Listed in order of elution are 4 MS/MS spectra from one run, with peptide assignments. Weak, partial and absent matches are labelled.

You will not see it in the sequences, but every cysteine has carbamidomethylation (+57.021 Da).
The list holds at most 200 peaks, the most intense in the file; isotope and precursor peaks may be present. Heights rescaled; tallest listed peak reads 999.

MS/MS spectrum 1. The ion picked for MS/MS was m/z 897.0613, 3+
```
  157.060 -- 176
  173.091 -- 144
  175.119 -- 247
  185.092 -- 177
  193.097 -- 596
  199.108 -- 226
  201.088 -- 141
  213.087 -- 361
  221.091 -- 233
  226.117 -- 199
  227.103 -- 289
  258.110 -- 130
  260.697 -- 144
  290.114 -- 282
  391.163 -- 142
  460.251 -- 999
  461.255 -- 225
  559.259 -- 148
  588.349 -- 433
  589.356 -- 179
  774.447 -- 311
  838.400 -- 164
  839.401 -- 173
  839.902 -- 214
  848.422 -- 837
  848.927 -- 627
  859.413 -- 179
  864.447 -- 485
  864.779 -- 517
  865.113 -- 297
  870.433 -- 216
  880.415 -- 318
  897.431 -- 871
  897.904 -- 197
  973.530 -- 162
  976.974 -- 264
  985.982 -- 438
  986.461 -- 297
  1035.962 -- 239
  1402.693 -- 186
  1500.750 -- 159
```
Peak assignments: 175.119 y1, 460.251 y4, 588.349 y5, 774.447 y7, 973.530 y9, 221.091 b2, 1402.693 y14-98, 985.982 y19-98^2+, 290.114 b3-18, 193.097 a2, 173.091 int. EA-28, 185.092 int. SP, 199.108 int. PE-28, 201.088 int. EA, 213.087 int. PD, 227.103 int. PE, 461.255 y4 13C, 589.356 y5 13C
Shortlist:
1. GYSSPEPDIQDSSGS[+79.9663]EAQSVKPSTR: long shot
2. GYSSPEPDIQDSS[+79.9663]GSEAQSVKPSTR: long shot
3. GYSSPEPDIQDS[+79.9663]SGSEAQSVKPSTR: long shot

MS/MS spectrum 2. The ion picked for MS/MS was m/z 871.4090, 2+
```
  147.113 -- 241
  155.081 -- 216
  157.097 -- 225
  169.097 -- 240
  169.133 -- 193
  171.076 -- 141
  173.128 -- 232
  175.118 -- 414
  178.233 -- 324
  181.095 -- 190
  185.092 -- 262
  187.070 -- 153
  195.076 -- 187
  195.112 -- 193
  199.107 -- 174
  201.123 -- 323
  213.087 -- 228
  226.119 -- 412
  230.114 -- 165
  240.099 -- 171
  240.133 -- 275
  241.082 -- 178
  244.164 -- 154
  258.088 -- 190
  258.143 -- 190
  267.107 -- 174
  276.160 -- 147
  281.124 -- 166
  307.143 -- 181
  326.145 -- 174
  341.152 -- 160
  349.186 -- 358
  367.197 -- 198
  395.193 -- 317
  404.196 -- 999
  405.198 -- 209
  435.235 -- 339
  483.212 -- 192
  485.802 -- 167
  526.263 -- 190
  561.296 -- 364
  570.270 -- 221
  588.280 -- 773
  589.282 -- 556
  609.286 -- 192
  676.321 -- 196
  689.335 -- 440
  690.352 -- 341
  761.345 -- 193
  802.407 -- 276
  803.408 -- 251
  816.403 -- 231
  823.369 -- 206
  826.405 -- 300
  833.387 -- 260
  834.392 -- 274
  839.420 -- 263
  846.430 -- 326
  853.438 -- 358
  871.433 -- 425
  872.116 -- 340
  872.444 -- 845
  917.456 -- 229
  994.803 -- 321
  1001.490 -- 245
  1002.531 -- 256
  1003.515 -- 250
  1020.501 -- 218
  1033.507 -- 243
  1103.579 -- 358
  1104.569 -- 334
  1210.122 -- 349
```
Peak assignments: 147.113 y1, 307.143 y2, 404.196 y3, 588.280 y5, 689.335 y6, 802.407 y7, 1002.531 y9, 1103.579 y10, 230.114 b2, 570.270 y5-18, 213.087 b2-17, 405.198 y3 13C, 589.282 y5 13C, 803.408 y7 13C
Shortlist:
1. QTS[+79.9663]LETSILTPSPCK: near certain
Calculated monoisotopic mass: 1740.8005 Da

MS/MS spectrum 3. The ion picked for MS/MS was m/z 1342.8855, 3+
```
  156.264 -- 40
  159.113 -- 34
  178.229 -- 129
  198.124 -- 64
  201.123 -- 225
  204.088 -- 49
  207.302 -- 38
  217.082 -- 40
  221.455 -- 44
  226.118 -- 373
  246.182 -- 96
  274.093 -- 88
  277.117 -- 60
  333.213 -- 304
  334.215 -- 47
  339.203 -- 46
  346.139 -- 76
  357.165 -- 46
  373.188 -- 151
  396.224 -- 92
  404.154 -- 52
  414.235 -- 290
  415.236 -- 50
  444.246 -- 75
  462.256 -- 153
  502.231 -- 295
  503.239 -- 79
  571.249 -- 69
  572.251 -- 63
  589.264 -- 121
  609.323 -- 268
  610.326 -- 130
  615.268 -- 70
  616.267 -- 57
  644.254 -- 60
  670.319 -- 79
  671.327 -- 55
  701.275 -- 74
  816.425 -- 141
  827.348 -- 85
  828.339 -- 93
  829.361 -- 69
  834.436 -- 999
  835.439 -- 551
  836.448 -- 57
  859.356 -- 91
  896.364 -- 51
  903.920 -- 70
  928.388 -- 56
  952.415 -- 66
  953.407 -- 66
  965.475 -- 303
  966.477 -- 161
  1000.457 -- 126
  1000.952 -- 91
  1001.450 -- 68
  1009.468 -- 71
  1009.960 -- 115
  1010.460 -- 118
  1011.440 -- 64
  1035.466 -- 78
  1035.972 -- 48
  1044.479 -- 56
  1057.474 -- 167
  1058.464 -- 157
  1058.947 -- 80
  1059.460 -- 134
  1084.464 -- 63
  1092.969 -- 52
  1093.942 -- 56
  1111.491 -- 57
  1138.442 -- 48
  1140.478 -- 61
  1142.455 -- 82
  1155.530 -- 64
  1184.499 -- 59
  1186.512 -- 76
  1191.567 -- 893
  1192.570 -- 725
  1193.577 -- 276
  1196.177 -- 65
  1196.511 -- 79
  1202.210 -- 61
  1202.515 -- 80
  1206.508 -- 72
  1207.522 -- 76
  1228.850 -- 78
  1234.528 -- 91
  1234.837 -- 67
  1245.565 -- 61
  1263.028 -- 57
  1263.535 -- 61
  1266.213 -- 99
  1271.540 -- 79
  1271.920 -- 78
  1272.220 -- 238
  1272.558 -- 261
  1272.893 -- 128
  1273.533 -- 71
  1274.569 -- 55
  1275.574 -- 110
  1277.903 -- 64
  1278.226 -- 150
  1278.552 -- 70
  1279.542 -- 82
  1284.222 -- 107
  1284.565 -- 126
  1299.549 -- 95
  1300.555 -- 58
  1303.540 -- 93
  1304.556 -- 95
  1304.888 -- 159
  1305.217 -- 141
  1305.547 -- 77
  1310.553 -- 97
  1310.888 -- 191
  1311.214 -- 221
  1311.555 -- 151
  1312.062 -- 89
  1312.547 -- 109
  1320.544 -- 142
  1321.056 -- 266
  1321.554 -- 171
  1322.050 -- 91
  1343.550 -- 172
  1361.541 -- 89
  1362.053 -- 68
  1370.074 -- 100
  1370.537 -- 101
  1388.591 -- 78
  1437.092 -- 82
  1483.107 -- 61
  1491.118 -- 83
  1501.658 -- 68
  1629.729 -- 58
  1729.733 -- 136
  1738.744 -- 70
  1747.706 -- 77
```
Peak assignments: 246.182 y2, 333.213 y3, 462.256 y4, 609.323 y5, 834.436 y7, 965.475 y8, 1191.567 y10, 1747.706 y15, 952.415 y16^2+, 1058.464 y18^2+, 1320.544 y22^2+, 414.235 b4, 1057.474 b10, 1186.512 b11, 1273.533 b12, 1629.729 b16, 1140.478 b21^2+, 444.246 y4-18, 816.425 y7-18, 1009.468 y18-98^2+, 1092.969 y19-98^2+, 1271.540 y22-98^2+, 339.203 b3-18, 396.224 b4-18, 1155.530 b23-98^2+, 201.123 a2, 1245.565 a12, 198.124 int. PQ-28, 217.082 int. ES, 226.118 int. PQ, 277.117 int. FE, 373.188 int. PQF, 502.231 int. PQFE, 589.264 int. PQFES, 644.254 int. PSSQED, 334.215 y3 13C, 415.236 b4 13C, 503.239 int. PQFE 13C, 610.326 y5 13C, 835.439 y7 13C, 836.448 y7 13C2, 966.477 y8 13C, 1009.960 y18-98^2+ 13C, 1010.460 y18-98^2+ 13C2, 1192.570 y10 13C, 1193.577 y10 13C2, 1321.056 y22^2+ 13C, 1321.554 y22^2+ 13C2, 1322.050 y22^2+ 13C3
Shortlist:
1. DLKGPSSQEDESGGLEDS[+79.9663]PDRGACST[+79.9663]PEMPQFESVK: toss-up
2. DLKGPSSQEDESGGLEDS[+79.9663]PDRGACS[+79.9663]TPEMPQFESVK: toss-up

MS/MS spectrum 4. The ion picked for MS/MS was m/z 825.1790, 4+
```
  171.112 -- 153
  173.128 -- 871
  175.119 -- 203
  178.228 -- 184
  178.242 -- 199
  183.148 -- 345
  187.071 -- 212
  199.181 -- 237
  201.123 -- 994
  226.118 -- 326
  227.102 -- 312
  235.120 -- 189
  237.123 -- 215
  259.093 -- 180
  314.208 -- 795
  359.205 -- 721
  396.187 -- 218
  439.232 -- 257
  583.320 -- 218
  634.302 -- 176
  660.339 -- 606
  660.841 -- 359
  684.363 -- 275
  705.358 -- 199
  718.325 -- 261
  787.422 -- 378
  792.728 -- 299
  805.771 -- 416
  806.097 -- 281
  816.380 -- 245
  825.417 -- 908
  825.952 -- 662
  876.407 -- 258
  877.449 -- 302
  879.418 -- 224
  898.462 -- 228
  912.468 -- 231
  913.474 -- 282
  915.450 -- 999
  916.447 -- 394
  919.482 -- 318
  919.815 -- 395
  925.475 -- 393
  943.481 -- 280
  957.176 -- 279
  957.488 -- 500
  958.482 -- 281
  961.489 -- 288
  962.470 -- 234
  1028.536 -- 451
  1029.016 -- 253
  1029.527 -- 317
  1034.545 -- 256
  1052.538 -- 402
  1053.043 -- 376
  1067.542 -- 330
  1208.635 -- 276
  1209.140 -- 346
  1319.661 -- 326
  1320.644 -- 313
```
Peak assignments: 175.119 y1, 359.205 y3, 684.363 y6, 915.450 y9, 1028.536 y10, 1319.661 y13, 660.339 y13^2+, 877.449 y17^2+, 1052.538 y20^2+, 805.771 y23^3+, 201.123 b2, 314.208 b3, 962.470 b9-18, 173.128 a2, 171.112 int. LG, 235.120 int. PH, 660.841 y13^2+ 13C, 916.447 y9 13C, 1053.043 y20^2+ 13C
Shortlist:
1. SLILTSTS[+79.9663]PTLPRPHSPLPGHLGSSPLDSPR: toss-up
2. SLILTS[+79.9663]TSPTLPRPHSPLPGHLGSSPLDSPR: long shot
3. SLILTST[+79.9663]SPTLPRPHSPLPGHLGSSPLDSPR: long shot
4. SLILTSTSPTLPRPHS[+79.9663]PLPGHLGSSPLDSPR: long shot

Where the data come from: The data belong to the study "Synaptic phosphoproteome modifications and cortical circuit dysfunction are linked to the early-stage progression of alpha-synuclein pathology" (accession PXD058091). Organism: Mus musculus. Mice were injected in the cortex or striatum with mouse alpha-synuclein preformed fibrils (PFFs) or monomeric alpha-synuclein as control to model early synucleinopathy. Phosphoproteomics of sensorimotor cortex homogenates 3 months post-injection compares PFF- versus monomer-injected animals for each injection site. Sample details: strain: C57; material: sensorimotor cortex homogenate; treatment: alpha-synuclein preformed fibrils; time: 3 months post-injection; extract: phosphopeptide enrichment (PolyMAC). Enzyme: trypsin. Fragment spectra were generated by HCD and measured on Orbitrap Fusion Lumos.